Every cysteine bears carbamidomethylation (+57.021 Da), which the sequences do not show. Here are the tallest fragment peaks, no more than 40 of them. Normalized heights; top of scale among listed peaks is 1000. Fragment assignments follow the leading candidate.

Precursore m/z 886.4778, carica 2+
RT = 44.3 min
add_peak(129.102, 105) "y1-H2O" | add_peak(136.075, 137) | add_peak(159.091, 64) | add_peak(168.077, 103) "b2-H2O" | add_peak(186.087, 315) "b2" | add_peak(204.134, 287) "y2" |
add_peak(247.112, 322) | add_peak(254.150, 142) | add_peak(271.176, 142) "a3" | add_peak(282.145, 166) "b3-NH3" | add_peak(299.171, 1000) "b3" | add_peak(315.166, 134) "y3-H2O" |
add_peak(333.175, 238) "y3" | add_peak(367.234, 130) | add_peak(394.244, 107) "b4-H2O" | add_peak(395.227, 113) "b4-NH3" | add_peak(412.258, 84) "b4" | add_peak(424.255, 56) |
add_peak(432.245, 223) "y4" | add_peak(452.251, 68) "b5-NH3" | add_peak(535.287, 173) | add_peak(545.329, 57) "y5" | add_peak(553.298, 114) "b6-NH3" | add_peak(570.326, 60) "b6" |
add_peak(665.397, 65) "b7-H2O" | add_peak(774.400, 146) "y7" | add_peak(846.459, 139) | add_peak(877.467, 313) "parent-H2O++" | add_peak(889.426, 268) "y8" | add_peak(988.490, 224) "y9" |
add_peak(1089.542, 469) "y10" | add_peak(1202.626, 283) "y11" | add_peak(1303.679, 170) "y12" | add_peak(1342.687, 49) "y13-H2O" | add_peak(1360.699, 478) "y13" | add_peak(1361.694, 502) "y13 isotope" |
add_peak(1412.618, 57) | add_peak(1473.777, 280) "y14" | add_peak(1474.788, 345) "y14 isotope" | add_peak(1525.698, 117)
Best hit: QGILGTLTVDNDIVEGK [99%]
Precursor mass error: +2.7 ppm
Explained intensity: 84%
Backbone bonds with an ion: 13 of 16
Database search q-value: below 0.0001
Measured neutral mass: 1770.941 Da
Stretches of unproven order: Q1-G2, N11-D12, G16-K17

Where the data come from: The sample was sourced from Nezara viridula. Sample details: material: salivary glands; sex and stage: mature female; extract: soluble protein extract, trypsin digest. The proteins underwent trypsin digestion. The experiment used Q Exactive Plus as its mass spectrometer.